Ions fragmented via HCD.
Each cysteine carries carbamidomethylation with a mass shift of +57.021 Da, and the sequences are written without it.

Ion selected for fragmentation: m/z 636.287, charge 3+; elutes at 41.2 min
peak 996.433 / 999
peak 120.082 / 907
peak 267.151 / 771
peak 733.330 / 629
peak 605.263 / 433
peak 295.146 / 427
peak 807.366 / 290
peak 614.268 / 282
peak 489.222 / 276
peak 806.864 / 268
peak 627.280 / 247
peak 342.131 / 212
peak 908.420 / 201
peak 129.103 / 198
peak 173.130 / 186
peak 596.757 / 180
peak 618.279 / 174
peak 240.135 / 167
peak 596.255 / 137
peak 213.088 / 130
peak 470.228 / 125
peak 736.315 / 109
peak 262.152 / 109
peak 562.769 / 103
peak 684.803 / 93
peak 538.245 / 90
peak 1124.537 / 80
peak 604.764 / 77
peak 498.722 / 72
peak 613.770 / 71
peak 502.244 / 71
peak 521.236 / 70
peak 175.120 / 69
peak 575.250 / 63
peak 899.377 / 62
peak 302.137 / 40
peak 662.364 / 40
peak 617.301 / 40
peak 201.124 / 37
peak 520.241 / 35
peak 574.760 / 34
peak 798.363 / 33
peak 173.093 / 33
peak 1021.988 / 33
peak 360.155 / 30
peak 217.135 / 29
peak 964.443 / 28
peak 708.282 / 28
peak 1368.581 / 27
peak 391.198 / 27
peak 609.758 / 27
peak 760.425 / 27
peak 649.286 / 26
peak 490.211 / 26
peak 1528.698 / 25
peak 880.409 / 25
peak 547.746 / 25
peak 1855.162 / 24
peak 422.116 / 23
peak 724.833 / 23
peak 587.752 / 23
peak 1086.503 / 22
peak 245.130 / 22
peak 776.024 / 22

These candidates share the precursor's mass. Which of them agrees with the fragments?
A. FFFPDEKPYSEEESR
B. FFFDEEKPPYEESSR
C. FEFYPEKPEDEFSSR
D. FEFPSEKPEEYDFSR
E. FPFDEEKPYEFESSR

A

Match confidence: high, 90%
Assigned peaks:
175.120  y1
262.152  y2
391.198  y3
520.241  y4
649.286  y5
736.315  y6
899.377  y7
996.433  y8
498.722  y8^2
1124.537  y9
562.769  y9^2
627.280  y10^2
1368.581  y11
684.803  y11^2
733.330  y12^2
489.222  y12^3
806.864  y13^2
538.245  y13^3
880.409  y14^2
295.146  b2
245.130  y2-NH3
490.211  y8-NH3^2
618.279  y10-H2O^2
798.363  y13-NH3^2
267.151  a2
213.088  internal-PD
342.131  internal-PDE
360.155  internal-FPD
470.228  internal-PDEK
120.082  imm F
807.366  y13^2 13C